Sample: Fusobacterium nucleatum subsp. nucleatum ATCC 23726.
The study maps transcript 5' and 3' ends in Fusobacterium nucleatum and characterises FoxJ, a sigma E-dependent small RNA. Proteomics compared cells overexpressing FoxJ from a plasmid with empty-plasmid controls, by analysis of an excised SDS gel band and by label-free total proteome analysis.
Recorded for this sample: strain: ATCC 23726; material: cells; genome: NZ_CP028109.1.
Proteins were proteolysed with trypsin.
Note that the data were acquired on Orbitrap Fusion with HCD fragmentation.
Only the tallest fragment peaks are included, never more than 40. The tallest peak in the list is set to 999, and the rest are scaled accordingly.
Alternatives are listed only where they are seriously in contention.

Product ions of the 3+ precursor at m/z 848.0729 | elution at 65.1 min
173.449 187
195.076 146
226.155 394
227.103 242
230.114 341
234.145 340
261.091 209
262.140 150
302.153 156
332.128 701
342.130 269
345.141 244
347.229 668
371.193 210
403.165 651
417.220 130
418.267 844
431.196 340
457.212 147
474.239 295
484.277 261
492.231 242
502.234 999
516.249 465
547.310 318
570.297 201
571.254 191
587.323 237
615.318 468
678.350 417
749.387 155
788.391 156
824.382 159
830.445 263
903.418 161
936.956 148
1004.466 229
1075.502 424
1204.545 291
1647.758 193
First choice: TQDPEVPKPAMQQETQEITEDK (90%)
Modified residues: none | Elemental formula: C106H172N28O42S | Monoisotopic mass: 2541.1905 Da | Precursor mass error: +2.5 ppm | Bond coverage: 6 of 21 | Source protein: Serine-type D-Ala-D-Ala carboxypeptidase (dac, D5RE18) | Position in protein: 46-67 | Residues whose order the peaks leave open: T1-Q2, P4-V6, P7-K8, P9-I18, T19-E20, D21-K22
Annotated peaks:
| m/z | ion |
|---|---|
| 262.140 | y2 |
| 492.231 | y4 |
| 1647.758 | y14 |
| 824.382 | y14^2 |
| 936.956 | y16^2 |
| 230.114 | b2 |
| 345.141 | b3 |